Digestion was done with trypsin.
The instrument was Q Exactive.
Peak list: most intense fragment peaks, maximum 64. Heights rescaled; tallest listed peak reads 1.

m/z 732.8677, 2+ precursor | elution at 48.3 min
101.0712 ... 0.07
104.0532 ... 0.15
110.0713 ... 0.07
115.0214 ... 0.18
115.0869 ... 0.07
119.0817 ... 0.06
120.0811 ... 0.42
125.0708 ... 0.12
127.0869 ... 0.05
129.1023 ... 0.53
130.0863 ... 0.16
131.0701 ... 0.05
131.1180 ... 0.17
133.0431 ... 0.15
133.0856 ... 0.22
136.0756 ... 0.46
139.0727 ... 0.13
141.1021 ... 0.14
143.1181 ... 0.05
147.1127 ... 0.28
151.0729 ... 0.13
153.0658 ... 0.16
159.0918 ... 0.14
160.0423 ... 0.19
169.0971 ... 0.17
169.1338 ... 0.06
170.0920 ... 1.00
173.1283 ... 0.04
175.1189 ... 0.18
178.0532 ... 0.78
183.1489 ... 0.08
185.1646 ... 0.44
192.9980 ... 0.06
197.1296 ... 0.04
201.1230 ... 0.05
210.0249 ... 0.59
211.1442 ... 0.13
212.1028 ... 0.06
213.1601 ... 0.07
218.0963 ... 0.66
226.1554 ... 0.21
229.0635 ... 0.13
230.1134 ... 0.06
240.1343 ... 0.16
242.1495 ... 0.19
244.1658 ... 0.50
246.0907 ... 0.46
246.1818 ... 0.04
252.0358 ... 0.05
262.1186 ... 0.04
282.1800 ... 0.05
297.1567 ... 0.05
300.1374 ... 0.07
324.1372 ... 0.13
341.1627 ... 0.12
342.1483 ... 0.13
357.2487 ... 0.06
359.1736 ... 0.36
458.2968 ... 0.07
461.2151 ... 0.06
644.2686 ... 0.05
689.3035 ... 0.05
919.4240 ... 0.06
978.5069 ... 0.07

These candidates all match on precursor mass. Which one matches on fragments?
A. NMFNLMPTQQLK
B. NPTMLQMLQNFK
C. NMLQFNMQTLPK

Best fit: C
Matched b and y ions per candidate: 2 for A, 2 for B and 7 for C.

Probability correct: 0.99
Ions assigned: 101.0712 (imm. Q); 104.0532 (imm. M); 120.0811 (imm. F); 129.1023 (y1-H2O); 130.0863 (y1-NH3); 147.1127 (y1); 218.0963 (a2); 226.1554 (y2-H2O); 229.0635 (b2-NH3); 244.1658 (y2); 246.0907 (b2); 341.1627 (b3-H2O); 342.1483 (b3-NH3); 357.2487 (y3); 359.1736 (b3); 458.2968 (y4); 978.5069 (y8)